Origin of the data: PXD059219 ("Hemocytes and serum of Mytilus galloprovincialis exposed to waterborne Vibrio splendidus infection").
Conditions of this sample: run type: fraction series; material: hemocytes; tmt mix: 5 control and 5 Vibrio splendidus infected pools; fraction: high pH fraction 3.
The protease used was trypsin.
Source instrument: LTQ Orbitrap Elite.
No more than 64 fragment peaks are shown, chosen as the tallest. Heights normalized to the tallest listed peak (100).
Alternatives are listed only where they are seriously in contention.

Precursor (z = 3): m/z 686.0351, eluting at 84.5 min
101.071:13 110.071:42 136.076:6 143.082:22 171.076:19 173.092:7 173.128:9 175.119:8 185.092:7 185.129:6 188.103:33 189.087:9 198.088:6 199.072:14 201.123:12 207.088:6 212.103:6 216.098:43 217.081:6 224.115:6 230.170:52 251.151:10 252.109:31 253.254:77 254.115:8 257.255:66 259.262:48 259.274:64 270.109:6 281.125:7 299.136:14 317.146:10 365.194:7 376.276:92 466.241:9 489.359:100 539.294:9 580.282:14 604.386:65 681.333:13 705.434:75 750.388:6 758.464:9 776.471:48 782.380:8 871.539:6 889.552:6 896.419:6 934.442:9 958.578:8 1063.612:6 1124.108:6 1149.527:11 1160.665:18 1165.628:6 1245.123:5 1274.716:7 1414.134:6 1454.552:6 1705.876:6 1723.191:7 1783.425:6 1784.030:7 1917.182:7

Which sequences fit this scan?
NTTSQIHNPSSLATDLK[TMT6plex] (very strong, 99%)

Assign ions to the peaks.
101.071 Q immonium, 110.071 H immonium, 171.076 internal TS-H2O, 173.092 internal AT, 173.128 internal SL-CO, 185.092 internal PS, 185.129 internal LA, 188.103 a2+, 189.087 internal TS, 198.088 b2-H2O+, 199.072 b2-NH3+, 201.123 internal SL, 212.103 internal NP, 216.098 b2+, 217.081 internal TD, 224.115 internal HN-CO, 230.170 whole tag, 251.151 internal IH, 252.109 internal HN, 299.136 b3-H2O+, 317.146 b3+, 365.194 internal IHN, 376.276 y1+, 466.241 internal SQIH, 489.359 y2+, 604.386 y3+, 705.434 y4+, 758.464 y5-H2O+, 776.471 y5+, 782.380 b7+, 871.539 y6-H2O+, 889.552 y6+, 896.419 b8+, 958.578 y7-H2O+, 1063.612 y8+, 1149.527 b11-H2O+, 1160.665 y9+, 1274.716 y10+